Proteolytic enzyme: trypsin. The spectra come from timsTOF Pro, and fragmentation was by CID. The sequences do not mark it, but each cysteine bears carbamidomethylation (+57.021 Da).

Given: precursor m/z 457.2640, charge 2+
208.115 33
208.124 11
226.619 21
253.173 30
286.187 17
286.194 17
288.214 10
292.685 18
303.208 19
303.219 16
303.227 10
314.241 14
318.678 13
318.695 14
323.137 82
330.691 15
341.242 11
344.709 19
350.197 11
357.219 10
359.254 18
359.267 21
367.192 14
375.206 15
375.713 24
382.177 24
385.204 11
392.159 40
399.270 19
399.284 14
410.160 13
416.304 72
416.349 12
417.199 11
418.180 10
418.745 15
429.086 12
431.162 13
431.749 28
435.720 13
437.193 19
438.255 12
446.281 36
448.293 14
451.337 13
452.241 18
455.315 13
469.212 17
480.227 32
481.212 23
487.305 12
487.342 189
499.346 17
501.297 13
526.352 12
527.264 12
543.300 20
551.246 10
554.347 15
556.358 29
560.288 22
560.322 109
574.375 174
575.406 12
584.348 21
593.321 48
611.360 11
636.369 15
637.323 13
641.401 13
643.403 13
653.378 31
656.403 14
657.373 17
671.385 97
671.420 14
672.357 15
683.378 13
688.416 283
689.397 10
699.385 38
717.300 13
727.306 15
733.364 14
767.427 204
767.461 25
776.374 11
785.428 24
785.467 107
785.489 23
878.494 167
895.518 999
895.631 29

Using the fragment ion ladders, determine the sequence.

Converting the precursor at m/z 457.2640 (2+) to neutral mass gives 912.513 Da.

y series, C-terminal residue first, counted from water plus a proton (19.018):
y2 303.219: +284.201 = a gap, perhaps K + R
y3 416.304: +113.085 = L/I
y4 487.342: +71.038 = A
y5 574.375: +87.033 = S
y6 688.416: +114.041 = N
y7 785.467: +97.051 = P
Whole peptide (MH+) minus the last y ion: 128.05 = Q

Partial sequence: QPNSAL(284.201 Da). I and L are not distinguished.

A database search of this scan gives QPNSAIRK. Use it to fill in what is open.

Gap 284.201 -> RK (284.196)
Its calculated mass is 912.514 Da, and the precursor gives 912.513.

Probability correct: 99%
What each peak is: 688.42 is y(6); 767.43 is b(7); 487.34 is y(4); 574.38 is y(5); 785.47 is y(7); 323.14 is b(3)-NH3; 416.30 is y(3); 480.23 is b(5)-H2O; 767.46 is y(7)-H2O; 481.21 is b(5)-NH3; 286.19 is y(2)-NH3; 303.22 is y(2)